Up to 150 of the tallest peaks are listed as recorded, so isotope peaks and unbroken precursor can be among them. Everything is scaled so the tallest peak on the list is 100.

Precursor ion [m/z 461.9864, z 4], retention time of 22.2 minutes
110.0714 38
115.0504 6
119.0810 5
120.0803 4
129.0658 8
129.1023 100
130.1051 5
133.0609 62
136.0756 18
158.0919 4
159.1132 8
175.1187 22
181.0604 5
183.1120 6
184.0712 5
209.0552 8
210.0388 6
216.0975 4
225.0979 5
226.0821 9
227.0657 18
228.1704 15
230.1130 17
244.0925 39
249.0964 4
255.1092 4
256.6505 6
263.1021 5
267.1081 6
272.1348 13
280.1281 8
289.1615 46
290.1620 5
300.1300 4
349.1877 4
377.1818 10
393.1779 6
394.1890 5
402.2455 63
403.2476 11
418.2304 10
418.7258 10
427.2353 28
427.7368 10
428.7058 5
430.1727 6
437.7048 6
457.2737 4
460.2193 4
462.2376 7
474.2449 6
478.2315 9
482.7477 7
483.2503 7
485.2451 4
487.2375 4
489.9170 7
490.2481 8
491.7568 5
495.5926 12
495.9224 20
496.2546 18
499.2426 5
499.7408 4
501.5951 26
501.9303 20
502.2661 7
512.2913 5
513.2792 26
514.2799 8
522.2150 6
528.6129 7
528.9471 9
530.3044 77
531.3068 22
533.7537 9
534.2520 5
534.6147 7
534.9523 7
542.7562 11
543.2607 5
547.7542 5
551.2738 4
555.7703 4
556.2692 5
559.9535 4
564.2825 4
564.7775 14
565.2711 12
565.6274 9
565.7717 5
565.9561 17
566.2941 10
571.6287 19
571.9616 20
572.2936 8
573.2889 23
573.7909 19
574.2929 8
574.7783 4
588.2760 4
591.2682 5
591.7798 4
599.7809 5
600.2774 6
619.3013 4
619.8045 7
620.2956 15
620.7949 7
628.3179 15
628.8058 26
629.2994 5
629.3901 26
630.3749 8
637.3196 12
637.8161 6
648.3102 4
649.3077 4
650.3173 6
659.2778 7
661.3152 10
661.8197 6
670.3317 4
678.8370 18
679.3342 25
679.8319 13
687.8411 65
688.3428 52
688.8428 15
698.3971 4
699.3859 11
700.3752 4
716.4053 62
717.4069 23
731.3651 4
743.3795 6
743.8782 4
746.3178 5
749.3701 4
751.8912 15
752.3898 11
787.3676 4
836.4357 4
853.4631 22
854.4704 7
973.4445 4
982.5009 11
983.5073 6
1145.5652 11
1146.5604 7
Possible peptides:
* DQVKTQYEHSVQINR (0.99)
Mods: none; Chemical formula: C78H125N25O27; Monoisotopic mass: 1843.9177 Da; Mass error: -0.6 ppm; Matched intensity: 63%; Backbone bonds with an ion: 12 of 14; Neutral mass: 1843.916 Da
Ion assignments: 175.1187 [y1] | 289.1615 [y2] | 402.2455 [y3] | 530.3044 [y4] | 716.4053 [y6] | 853.4631 [y7] | 427.2353 [y7^2] | 982.5009 [y8] | 491.7568 [y8^2] | 1145.5652 [y9] | 573.2889 [y9^2] | 637.3196 [y10^2] | 687.8411 [y11^2] | 751.8912 [y12^2] | 501.5951 [y12^3] | 534.6147 [y13^3] | 244.0925 [b2] | 565.2711 [b9^2] | 377.1818 [b9^3] | 158.0919 [y1-NH3] | 272.1348 [y2-NH3] | 512.2913 [y4-H2O] | 513.2792 [y4-NH3] | 698.3971 [y6-H2O] | 836.4357 [y7-NH3] | 418.2304 [y7-H2O^2] | 418.7258 [y7-NH3^2] | 482.7477 [y8-H2O^2] | 564.2825 [y9-H2O^2] | 564.7775 [y9-NH3^2] | 628.3179 [y10-H2O^2] | 628.8058 [y10-NH3^2] | 678.8370 [y11-H2O^2] | 679.3342 [y11-NH3^2] | 743.3795 [y12-NH3^2] | 226.0821 [b2-H2O] | 227.0657 [b2-NH3] | 599.7809 [b10-H2O^2] | 649.3077 [b11-H2O^2] | 216.0975 [a2] | 225.0979 [int. HS] | 228.1704 [int. VK] | 230.1130 [int. TQ] | 249.0964 [int. EH-H2O] | 267.1081 [int. EH] | 393.1779 [int. TQY] | 430.1727 [int. YEH] | 457.2737 [int. QVKT] | 522.2150 [int. TQYE] | 110.0714 [Imm-H] | 136.0756 [Imm-Y] | 290.1620 [y2 iso1] | 403.2476 [y3 iso1] | 427.7368 [y7^2 iso1] | 483.2503 [y8-H2O^2 iso1] | 501.9303 [y12^3 iso1] | 502.2661 [y12^3 iso2] | 514.2799 [y4-NH3 iso1] | 531.3068 [y4 iso1] | 534.9523 [y13^3 iso1] | 565.7717 [b9^2 iso1] | 573.7909 [y9^2 iso1] | 574.2929 [y9^2 iso2] | 600.2774 [b10-H2O^2 iso1] | 637.8161 [y10^2 iso1] | 679.8319 [y11-NH3^2 iso1] | 688.3428 [y11^2 iso1] | 688.8428 [y11^2 iso2] | 717.4069 [y6 iso1] | 743.8782 [y12-NH3^2 iso1] | 752.3898 [y12^2 iso1] | 854.4704 [y7 iso1] | 983.5073 [y8 iso1] | 1146.5604 [y9 iso1]

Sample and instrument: Fragmentation used: HCD. These are synthetic peptides, not a digest.